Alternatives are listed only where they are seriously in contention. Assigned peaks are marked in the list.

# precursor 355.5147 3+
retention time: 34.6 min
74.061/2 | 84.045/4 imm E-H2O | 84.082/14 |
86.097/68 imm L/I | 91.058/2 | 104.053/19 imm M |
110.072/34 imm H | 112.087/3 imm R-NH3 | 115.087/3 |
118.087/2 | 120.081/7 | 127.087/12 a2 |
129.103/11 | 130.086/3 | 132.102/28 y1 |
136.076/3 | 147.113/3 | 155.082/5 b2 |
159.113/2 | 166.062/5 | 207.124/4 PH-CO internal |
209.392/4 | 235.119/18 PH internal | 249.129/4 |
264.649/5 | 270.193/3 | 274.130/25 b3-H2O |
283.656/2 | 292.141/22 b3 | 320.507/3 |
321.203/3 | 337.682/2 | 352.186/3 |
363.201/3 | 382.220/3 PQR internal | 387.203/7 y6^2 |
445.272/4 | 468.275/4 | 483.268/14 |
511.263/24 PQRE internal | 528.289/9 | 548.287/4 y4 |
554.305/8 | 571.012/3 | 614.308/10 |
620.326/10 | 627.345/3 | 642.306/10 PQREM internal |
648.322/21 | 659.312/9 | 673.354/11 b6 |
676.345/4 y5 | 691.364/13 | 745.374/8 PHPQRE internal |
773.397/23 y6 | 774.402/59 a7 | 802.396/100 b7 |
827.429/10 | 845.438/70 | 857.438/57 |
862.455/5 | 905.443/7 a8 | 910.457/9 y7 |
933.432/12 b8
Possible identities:
* GPHPQREML [near certain, 99%]
Mods: none
Chemical formula: C45H73N15O13S
Monoisotopic mass: 1063.5233 Da
Backbone bonds with an ion: 7 of 8
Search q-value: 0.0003
Source protein: Hyccin (HYCC1, Q9BYI3)
Organism: Homo sapiens
Measured neutral mass: 1063.522 Da
Order not shown by the fragments: G1-P2

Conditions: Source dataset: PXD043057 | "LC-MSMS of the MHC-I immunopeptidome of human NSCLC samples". Taxonomy: Homo sapiens. Experimental condition: material: lung tumor tissue; clinical group: non-small cell lung carcinoma; extract: MHC class I immunoprecipitation (W6/32), eluted peptides. The peptides went into the measurement without being digested by a protease. Data were collected on orbitrap.